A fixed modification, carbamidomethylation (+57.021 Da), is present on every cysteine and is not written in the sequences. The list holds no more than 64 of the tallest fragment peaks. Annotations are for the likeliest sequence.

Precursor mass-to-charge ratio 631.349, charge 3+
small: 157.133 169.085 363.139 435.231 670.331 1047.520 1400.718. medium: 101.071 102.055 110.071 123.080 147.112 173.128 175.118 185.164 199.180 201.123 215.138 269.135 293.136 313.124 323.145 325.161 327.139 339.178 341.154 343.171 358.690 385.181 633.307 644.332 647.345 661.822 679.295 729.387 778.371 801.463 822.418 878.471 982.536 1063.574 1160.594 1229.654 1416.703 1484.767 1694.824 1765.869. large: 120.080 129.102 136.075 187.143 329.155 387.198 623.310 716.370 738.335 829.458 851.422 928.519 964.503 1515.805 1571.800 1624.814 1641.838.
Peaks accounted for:
imm(Y) 136.075
y1 175.118
a2 187.143
b2 215.138
b6²⁺ 358.690
y3 435.231
y5 623.310
b6 716.370
y6 738.335
a7 801.463
b7 829.458
y7 851.422
b8 928.519
y8 964.503
y9 1063.574
Matches:
  TLVKNCIVLIDSTPYR (very strong, 99%)
Modified residues: only the fixed ones
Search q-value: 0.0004
Residues whose order the peaks leave open: T1-L2, V3-C6, S12-T13, P14-Y15

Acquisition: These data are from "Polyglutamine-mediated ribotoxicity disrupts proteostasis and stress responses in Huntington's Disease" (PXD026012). Organisms in this study: Homo sapiens and Mus musculus. Sample conditions: method: HCD, Orbitrap MS/MS peak list (MaxQuant). The digesting enzyme was trypsin. Processing: isotope clusters collapsed and converted to charge 1; other peaks left as measured.